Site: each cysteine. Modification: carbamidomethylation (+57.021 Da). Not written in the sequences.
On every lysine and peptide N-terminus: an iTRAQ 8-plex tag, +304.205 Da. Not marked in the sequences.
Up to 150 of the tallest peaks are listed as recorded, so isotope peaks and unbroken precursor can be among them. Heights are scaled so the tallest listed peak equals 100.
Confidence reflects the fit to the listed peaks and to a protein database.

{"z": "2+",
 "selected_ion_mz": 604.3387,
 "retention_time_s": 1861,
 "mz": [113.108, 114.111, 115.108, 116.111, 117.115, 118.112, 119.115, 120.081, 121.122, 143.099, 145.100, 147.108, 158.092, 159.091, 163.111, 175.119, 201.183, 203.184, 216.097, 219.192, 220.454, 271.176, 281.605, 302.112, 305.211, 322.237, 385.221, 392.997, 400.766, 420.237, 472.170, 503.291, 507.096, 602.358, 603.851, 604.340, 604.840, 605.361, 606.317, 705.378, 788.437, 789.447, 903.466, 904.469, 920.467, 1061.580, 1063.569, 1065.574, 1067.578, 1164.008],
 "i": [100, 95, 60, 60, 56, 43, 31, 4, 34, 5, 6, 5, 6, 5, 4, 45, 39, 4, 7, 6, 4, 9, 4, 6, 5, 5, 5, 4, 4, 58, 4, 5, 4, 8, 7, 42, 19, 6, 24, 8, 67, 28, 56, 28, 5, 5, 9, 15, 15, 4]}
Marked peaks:
175.119: y1
503.291: y4
602.358: y5
788.437: y6
420.237: b1
606.317: b2
705.378: b3
920.467: b5
158.092: y1-17
271.176: y2-17
385.221: y3-17
604.340: precursor^2
216.097: internal TN
159.091: immonium W
305.211: intact tag
113.108: tag reporter
114.111: tag reporter
115.108: tag reporter
116.111: tag reporter
117.115: tag reporter
118.112: tag reporter
119.115: tag reporter
121.122: tag reporter
604.840: precursor^2 iso1
789.447: y6 iso1
Proposed peptide: DWVTNIR
Estimated probability: 0.95
Theoretical neutral mass: 1206.6664 Da
Bonds covered: 5 of 6
Source protein: Tryptophan synthase (PCOR1329_LOCUS27605, A0ABN9S913)
Location: 486-492
Measured neutral mass: 1206.663 Da
Stretches of unproven order: T4-N5

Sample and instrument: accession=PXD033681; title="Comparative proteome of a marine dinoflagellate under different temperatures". Sample source (organism): Prorocentrum donghaiense. Recorded for this sample: material: cells; medium: K medium in filtered seawater (30 psu); itraq mix: 19, 22, 25 and 28 °C, two biological replicates each. Protein cleavage by trypsin. Instrument: Q Exactive (fragmentation by HCD).